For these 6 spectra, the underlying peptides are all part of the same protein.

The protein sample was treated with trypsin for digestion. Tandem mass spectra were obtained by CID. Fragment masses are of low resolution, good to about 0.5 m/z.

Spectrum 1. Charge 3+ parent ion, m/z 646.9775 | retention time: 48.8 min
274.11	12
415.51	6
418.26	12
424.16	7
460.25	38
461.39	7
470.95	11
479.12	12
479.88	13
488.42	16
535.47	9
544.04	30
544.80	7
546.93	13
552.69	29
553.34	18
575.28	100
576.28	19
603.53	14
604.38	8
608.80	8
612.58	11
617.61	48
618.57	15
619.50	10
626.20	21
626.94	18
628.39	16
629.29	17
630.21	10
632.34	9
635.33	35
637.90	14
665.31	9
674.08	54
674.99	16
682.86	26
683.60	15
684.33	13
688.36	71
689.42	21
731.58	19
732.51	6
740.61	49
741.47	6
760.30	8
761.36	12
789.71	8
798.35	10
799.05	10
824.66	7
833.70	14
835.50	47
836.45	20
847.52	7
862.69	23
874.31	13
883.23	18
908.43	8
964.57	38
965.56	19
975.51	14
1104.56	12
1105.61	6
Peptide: NTKPENYQEFLDGEVR (99%)
Fragment annotation: y5 575.28, y6 688.36, b11-H2O(2+) 674.08, b12(2+) 740.61, y7 835.50, y4 460.25, y8 964.57, b9-H2O(2+) 544.04, b9(2+) 552.69, b11(2+) 682.86, y14(2+) 862.69, y6 isotope 689.42, b10(2+) 626.20, y7 isotope 836.45, y5 isotope 576.28, y8 isotope 965.56, b15(2+) 883.23, b8(2+) 488.42, y10(2+) 628.39, b14(2+) 833.70, b8 975.51, b6 684.33, y9(2+) 546.93, y2 274.11, y7(2+) 418.26, b9 1104.56, y13(2+) 798.35, b7 847.52, y4 isotope 461.39, b9 isotope 1105.61

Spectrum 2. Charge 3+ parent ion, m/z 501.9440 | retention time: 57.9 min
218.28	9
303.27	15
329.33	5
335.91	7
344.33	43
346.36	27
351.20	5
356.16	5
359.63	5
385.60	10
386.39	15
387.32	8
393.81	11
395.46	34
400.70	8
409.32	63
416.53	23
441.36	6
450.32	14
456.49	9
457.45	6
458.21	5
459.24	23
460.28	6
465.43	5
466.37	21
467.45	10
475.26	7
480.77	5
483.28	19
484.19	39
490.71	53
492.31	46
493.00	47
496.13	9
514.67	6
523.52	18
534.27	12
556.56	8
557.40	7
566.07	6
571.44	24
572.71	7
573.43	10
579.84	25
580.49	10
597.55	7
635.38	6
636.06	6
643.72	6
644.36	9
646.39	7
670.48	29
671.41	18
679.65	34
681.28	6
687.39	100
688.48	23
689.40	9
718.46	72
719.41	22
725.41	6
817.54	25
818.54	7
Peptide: KDVIDFVNNIQAK (99%)
Fragment annotation: y6 687.39, b6 718.46, b7(2+) 409.32, y6(2+) 344.33, b12(2+) 679.65, b12-H2O(2+) or y6-NH3 670.48, y3 346.36, b7 817.54, b10(2+) 579.84, b5 571.44, y4 459.24, b6 isotope 719.41, b8(2+) 466.37, b9(2+) 523.52, y7(2+) 393.81, y5 573.43, precursor-H2O(3+) 496.13, y2 218.28, b4 456.49, b7 isotope 818.54, y4 isotope 460.28, y4-H2O 441.36, y3-NH3 329.33

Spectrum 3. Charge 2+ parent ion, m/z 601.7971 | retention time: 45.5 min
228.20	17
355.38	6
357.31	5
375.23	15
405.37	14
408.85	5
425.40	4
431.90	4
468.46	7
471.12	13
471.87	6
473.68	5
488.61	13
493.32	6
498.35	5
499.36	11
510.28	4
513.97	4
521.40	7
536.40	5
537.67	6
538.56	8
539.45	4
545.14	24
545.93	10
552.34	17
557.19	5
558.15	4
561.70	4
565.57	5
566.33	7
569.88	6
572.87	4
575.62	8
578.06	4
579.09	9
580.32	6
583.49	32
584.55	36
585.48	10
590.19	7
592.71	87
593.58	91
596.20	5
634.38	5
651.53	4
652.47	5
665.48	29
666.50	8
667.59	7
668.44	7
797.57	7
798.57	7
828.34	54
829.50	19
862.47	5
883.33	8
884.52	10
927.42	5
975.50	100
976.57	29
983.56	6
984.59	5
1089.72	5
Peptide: INFYIM[Oxidation]NGSK (99%)
Fragment annotation: y8 975.50, precursor-H2O(2+) 592.71, y7 828.34, y6 665.48, y8 isotope 976.57, y7 isotope 829.50, y5 552.34, b2 228.20, b3 375.23, y4 405.37, y8(2+) 488.61, a7 884.52, b4 538.56, y6 isotope 666.50, b6 798.57, b4-NH3 521.40, y9 1089.72, b3-H2O 357.31, b5-NH3 634.38, a4 510.28, b5 651.53

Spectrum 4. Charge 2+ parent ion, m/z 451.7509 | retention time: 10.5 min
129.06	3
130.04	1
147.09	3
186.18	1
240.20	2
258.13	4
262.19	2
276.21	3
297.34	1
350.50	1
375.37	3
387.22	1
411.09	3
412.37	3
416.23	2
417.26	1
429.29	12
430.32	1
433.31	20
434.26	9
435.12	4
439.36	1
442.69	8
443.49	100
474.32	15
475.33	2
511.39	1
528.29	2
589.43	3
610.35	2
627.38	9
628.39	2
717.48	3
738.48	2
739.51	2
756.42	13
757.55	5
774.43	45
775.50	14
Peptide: KGQDVVEK (99%)
Fragment annotation: y7 774.43, y4 474.32, y7 isotope 775.50, b7 756.42, b4 429.29, b6 627.38, precursor-H2O(2+) 442.69, b7 isotope 757.55, y2-H2O 258.13, y1 147.09, y2 276.21, y6 717.48, b4-NH3 412.37, y1-H2O 129.06, y5 589.43, y3 375.37, b4-H2O 411.09, b6 isotope 628.39, b7-H2O 738.48, y4 isotope 475.33, b6-NH3 610.35, b5 528.29, b4 isotope 430.32, b2 186.18

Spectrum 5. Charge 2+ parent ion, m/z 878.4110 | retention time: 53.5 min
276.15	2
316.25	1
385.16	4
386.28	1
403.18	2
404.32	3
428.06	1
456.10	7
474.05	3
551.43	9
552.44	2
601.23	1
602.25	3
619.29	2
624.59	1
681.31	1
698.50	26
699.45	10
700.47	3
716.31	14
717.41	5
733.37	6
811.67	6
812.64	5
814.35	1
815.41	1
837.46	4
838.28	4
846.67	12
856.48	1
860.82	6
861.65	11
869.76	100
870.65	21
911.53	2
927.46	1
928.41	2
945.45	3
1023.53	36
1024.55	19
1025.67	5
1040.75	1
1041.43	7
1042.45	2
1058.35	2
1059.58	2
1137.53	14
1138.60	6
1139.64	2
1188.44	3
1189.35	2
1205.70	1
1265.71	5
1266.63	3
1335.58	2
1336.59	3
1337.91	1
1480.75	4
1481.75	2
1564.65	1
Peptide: QM[Oxidation]GSAQNPDIFFQTR (99%)
Fragment annotation: precursor-H2O(2+) 869.76, y8 1023.53, y5 698.50, y8 isotope 1024.55, y9 1137.53, b7-NH3 716.31, y5 isotope 699.45, y4 551.43, b10-NH3 1041.43, y6 811.67, y9 isotope 1138.60, b7 733.37, b7-NH3 isotope 717.41, y10 1265.71, b9 945.45, b11-NH3 1188.44, b5-NH3 474.05, y10 isotope 1266.63, b6-NH3 602.25, y3 404.32, y11 1336.59, b12-NH3 1335.58, b9-NH3 928.41, b10-NH3 isotope 1042.45, b11-NH3 isotope 1189.35, y4 isotope 552.44

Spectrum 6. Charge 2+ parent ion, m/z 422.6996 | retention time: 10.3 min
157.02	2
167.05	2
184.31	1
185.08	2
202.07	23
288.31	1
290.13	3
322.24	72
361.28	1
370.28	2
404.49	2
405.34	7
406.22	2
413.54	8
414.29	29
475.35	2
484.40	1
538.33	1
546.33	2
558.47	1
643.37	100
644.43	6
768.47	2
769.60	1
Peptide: SNPANADR (99%)
Fragment annotation: y6 643.37, y6(2+) 322.24, b2 202.07, y6 isotope 644.43, y2 290.13, y4 475.35, b4 370.28, b2-NH3 185.08, y3 361.28, b6-NH3 538.33

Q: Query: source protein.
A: Pyruvate:ferredoxin oxidoreductase (SAMN02745229_01393, A0A1M5XY24, Butyrivibrio fibrisolvens).

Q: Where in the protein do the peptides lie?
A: QMGSAQNPDIFFQTR (215-229), INFYIMNGSK (534-543), KGQDVVEK (590-597), KDVIDFVNNIQAK (638-650), NTKPENYQEFLDGEVR (1121-1136), SNPANADR (1143-1150).

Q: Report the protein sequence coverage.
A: 6% of the sequence (70 out of 1177 residues).